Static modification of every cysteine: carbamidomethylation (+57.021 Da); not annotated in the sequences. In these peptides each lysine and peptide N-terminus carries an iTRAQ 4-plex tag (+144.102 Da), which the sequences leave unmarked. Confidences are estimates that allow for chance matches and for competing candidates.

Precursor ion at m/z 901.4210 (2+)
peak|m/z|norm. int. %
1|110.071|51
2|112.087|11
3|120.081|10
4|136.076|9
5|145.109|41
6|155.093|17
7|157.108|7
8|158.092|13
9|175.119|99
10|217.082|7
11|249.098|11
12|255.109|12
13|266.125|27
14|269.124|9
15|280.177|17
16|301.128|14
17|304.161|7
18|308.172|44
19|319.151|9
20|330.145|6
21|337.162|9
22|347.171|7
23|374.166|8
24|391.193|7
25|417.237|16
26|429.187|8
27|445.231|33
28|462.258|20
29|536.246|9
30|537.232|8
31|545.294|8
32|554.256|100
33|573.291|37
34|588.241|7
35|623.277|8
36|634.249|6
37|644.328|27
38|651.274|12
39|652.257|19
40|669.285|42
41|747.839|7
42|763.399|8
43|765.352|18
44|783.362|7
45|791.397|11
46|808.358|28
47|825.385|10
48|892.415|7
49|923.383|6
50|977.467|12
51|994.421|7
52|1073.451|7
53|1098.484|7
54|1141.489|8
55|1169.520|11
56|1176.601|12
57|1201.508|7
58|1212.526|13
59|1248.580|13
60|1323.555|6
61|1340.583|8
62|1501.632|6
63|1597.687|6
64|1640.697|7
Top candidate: YHQAFADRDYSER (confidence 99%)
PTMs: only the fixed ones | Monoisotopic mass: 1800.8301 Da | Intensity explained: 79% | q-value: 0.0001 | Source protein: Tektin-4 (Tekt4, Q149S1) | Protein positions: 64-76 | Taxon: Mus musculus | Observed mass: 1800.827 Da | Stretches of unproven order: A6-D7
Identified fragments:
mz,ion
175.119,y1
304.161,y2
391.193,y3
554.256,y4
669.285,y5
825.385,y6
747.839,y12++
308.172,b1
445.231,b2
573.291,b3
644.328,b4
791.397,b5
977.467,b7
1248.580,b9
157.108,y1-H2O
158.092,y1-NH3
374.166,y3-NH3
536.246,y4-H2O
537.232,y4-NH3
651.274,y5-H2O
652.257,y5-NH3
808.358,y6-NH3
923.383,y7-NH3
994.421,y8-NH3
1141.489,y9-NH3
1212.526,y10-NH3
1340.583,y11-NH3
280.177,a1
417.237,a2
545.294,a3
763.399,a5
892.415,prec-H2O++
217.082,int(SE)
266.125,int(HQ)
337.162,int(HQA)
347.171,int(QAF)
110.071,immonium H
112.087,immonium R-NH3
120.081,immonium F
136.076,immonium Y
145.109,whole tag

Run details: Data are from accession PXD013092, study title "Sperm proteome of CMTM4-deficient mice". The sample was taken from Mus musculus. Sample conditions: material: sperm; itraq mix: Cmtm4 knockout and wild type. Peptides were produced with trypsin as the protease. The instrument used was Q Exactive.